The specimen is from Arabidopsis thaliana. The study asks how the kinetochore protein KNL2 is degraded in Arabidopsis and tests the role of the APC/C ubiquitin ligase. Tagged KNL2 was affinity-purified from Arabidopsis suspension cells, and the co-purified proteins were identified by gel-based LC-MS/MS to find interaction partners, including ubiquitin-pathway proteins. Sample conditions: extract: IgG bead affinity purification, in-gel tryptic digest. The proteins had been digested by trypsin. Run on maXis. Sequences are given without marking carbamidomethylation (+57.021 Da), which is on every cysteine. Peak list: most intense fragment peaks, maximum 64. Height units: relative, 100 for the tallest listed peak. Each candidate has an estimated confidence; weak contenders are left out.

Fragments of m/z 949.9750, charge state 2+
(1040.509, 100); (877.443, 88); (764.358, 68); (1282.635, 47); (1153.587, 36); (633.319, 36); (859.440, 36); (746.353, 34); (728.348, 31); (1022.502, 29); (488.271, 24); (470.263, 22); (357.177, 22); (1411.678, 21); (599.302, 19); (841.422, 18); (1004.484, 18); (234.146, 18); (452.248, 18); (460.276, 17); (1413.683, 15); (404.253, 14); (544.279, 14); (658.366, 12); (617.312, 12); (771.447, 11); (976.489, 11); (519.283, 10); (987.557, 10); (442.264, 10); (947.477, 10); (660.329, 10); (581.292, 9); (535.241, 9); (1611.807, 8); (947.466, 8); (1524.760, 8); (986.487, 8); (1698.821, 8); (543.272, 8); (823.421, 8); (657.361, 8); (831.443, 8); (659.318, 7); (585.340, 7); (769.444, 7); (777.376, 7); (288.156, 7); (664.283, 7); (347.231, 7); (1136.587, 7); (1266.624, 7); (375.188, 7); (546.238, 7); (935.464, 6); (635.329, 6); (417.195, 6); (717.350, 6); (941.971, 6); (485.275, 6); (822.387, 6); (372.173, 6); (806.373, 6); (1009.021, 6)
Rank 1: SLSSLEELYLMNDGISK (very strong, 99%)
Error: +0.6 ppm | Explained intensity: 75% | Backbone bonds with an ion: 14 of 16 | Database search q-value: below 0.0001 | Observed mass: 1897.935 Da | Residues whose order the peaks leave open: S1-L2, S16-K17
Marked peaks: 234.146 (y2), 288.156 (b3), 347.231 (y3), 357.177 (b4-H2O), 372.173 (internal-LEE), 375.188 (b4), 404.253 (y4), 417.195 (internal-SSLE), 460.276 (a5), 470.263 (b5-H2O), 488.271 (b5), 519.283 (y5), 535.241 (internal-EELY), 599.302 (b6-H2O), 617.312 (b6), 633.319 (y6), 728.348 (b7-H2O), 746.353 (b7), 764.358 (y7), 831.443 (a8), 841.422 (b8-H2O), 859.440 (b8), 877.443 (y8), 1004.484 (b9-H2O), 1022.502 (b9), 1040.509 (y9), 1153.587 (y10), 1266.624 (b11), 1282.635 (y11), 1411.678 (y12), 1524.760 (y13), 1611.807 (y14), 1698.821 (y15)